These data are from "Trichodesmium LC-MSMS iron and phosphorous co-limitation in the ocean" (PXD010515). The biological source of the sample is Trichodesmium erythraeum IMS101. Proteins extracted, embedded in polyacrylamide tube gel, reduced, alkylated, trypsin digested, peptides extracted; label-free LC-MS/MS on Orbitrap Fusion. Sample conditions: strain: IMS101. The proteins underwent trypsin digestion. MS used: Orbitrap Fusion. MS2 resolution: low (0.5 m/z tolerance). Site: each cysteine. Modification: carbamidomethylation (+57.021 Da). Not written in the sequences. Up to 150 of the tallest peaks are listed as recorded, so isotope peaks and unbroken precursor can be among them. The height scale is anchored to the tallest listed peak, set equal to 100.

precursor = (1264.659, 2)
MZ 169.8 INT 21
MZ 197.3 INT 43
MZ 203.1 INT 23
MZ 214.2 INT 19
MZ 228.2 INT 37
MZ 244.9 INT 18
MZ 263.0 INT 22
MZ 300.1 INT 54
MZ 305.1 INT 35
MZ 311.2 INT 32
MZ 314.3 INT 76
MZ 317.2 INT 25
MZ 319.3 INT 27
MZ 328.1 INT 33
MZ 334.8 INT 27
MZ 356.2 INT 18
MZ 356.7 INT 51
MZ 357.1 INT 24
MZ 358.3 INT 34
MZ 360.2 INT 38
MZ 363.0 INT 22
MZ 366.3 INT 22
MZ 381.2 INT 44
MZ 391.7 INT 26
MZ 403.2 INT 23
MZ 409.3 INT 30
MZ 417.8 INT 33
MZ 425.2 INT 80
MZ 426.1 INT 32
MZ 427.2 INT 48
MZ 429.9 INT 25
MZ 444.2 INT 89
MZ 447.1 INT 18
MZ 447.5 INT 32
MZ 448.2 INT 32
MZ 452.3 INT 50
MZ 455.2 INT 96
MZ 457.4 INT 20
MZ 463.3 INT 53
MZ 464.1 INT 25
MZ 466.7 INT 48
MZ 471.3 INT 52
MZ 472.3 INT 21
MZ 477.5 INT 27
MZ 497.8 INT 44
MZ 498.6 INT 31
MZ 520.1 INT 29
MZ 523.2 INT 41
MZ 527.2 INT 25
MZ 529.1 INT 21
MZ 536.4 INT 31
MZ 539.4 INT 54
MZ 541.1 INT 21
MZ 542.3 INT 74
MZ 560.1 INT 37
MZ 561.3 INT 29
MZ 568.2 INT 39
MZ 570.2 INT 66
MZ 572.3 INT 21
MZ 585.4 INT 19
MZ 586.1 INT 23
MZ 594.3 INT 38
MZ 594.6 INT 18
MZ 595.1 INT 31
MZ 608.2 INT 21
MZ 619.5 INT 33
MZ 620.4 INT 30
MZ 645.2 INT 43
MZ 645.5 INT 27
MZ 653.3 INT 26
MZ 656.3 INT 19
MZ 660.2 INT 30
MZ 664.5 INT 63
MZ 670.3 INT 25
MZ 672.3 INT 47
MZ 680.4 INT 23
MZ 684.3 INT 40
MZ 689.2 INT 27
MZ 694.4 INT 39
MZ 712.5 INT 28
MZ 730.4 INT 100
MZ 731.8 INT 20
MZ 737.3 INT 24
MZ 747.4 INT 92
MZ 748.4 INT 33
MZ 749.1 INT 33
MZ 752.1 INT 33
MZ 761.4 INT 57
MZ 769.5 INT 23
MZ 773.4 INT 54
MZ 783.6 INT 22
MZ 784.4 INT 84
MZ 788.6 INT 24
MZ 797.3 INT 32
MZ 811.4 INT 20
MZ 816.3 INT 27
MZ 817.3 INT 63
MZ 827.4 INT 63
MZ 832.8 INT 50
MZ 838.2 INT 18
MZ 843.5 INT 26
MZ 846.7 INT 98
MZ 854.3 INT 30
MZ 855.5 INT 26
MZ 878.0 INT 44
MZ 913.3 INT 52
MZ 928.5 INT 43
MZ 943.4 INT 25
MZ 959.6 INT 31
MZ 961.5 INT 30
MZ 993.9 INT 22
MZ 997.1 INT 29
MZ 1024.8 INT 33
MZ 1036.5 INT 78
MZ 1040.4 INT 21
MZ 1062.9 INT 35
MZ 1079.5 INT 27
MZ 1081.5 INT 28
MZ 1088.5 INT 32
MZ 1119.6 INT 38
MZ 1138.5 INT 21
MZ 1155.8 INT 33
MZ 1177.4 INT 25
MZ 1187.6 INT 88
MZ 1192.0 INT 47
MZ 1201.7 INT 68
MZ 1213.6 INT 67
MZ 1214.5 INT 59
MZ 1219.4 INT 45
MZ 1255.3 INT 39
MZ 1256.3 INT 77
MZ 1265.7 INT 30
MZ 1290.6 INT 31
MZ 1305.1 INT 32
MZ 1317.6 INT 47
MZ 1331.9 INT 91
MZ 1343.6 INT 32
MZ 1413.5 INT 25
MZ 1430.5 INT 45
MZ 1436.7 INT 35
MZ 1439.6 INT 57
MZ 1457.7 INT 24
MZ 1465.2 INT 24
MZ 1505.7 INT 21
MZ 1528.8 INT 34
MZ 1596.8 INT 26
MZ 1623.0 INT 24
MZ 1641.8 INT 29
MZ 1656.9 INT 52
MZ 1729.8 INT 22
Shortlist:
  QLSDDEIAQVIDEIIVQVGASSAK [0.90]
Calculated monoisotopic mass: 2527.3017 Da
Cleavages seen: 11 of 23
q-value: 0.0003
Residues whose order the peaks leave open: Q1-D4, D5-A8, V10-D12, E13-I14, A20-S21, S22-K24
Peak annotations: 214.2 a2; 305.1 y3; 311.2 b3-H2O; 427.2 b4-NH3; 444.2 b4; 463.3 y5; 520.1 y6; 619.5 y7; 670.3 b6-H2O; 747.4 y8; 748.4 y8 13C; 784.4 b7-NH3; 846.7 y9; 959.6 y10; 1081.5 b10-H2O; 1201.7 y12; 1528.8 y15; 1656.9 y16